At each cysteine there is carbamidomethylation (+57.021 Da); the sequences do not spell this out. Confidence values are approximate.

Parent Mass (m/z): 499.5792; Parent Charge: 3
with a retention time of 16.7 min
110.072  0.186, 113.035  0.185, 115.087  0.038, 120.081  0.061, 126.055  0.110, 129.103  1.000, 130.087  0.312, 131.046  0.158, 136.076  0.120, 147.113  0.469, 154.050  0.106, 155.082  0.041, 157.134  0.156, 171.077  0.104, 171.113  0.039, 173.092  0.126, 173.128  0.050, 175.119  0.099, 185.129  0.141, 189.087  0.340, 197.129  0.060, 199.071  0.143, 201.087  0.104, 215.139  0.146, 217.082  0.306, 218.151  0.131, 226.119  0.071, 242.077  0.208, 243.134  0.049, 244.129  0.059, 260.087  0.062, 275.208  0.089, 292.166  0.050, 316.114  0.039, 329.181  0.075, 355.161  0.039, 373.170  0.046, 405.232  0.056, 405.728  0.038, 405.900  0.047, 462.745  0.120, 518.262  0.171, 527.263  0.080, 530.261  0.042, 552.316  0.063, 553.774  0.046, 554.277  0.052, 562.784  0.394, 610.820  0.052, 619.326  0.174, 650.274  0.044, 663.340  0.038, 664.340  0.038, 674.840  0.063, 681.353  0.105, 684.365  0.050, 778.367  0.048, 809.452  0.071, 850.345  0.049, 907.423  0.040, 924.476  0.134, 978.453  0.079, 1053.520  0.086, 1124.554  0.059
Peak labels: {"129.103": "y1-H2O", "130.087": "y1-NH3", "131.046": "b1", "136.076": "immonium Y", "147.113": "y1", "157.134": "internal LA-CO", "173.092": "internal AE-CO", "185.129": "internal LA", "201.087": "internal AE", "215.139": "internal EL-CO", "242.077": "b2-H2O", "243.134": "internal EL", "244.129": "internal DK", "260.087": "b2", "275.208": "y2", "292.166": "internal YK", "316.114": "internal AED", "355.161": "b3-H2O", "373.170": "b3", "405.232": "y6++", "462.745": "y7++", "518.262": "y8-H2O++", "527.263": "y8++", "552.316": "y4", "553.774": "y9-H2O++", "554.277": "y9-NH3++", "562.784": "y9++", "610.820": "y10-NH3++", "619.326": "y10++", "663.340": "y5-H2O", "664.340": "y5-NH3", "674.840": "y11-H2O++", "681.353": "y5", "809.452": "y6", "924.476": "y7", "1053.520": "y8", "1124.554": "y9"}
Leading candidate: (+43.01)-SELAEDKENYKK - 99%
Modifications: carbamylation on the N-terminus; Calculated monoisotopic mass: 1495.7155 Da; Precursor error: +0.2 ppm; Bonds covered: 10 of 11; Observed mass: 1495.716 Da

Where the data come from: Biological source: Homo sapiens. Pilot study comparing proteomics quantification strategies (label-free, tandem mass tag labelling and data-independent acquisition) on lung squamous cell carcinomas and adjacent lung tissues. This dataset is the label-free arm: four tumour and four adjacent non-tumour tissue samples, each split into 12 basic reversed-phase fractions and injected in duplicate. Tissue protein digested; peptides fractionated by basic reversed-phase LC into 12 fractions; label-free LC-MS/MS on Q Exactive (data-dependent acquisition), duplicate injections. Recorded for this sample: material: lung tissue; clinical group: lung squamous cell carcinoma tumor; method: label-free LC-MS/MS, Q Exactive, basic reversed-phase fractionation; fraction: bRPLC fraction 07. Fragmented using HCD.